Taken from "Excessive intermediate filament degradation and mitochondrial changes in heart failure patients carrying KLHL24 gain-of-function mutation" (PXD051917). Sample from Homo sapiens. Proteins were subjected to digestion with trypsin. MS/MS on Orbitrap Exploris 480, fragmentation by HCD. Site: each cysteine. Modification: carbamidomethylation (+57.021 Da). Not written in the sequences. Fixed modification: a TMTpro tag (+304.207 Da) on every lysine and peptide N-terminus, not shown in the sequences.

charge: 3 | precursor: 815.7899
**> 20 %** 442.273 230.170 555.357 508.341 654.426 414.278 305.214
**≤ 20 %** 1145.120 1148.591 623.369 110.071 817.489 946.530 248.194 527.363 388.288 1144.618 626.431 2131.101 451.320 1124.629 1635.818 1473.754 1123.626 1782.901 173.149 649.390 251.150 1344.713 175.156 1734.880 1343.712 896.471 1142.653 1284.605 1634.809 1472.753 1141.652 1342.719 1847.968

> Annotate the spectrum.
y1 +K at 451.320, y2 +G at 508.341, y3 +D at 623.369, y6(2+) +QNK at 649.390, y10(2+) at 896.471, b1 +H at 442.273, b2 +L at 555.357, b3 +V at 654.426, b4 +Y at 817.489, b5 +E at 946.530, b7 +SD at 1148.591, a1 at 414.278, a2 at 527.363, a3 at 626.431, imm H at 110.071, cleaved tag at 305.214

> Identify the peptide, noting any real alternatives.
HLVYESDQNKDGK
Confidence: very high, 99%
Not ruled out: none

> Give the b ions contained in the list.
b1, b2, b3, b4, b5 and b7.

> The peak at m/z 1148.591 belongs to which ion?
m/z 1148.591 is due to b7, that is, the first 7 residues (HLVYESD), charge 1+.

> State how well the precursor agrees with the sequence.
The computed m/z is 815.7900; the error is therefore -0.1 ppm.

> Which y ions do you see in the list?
y1, y2, y3, y6 and y10.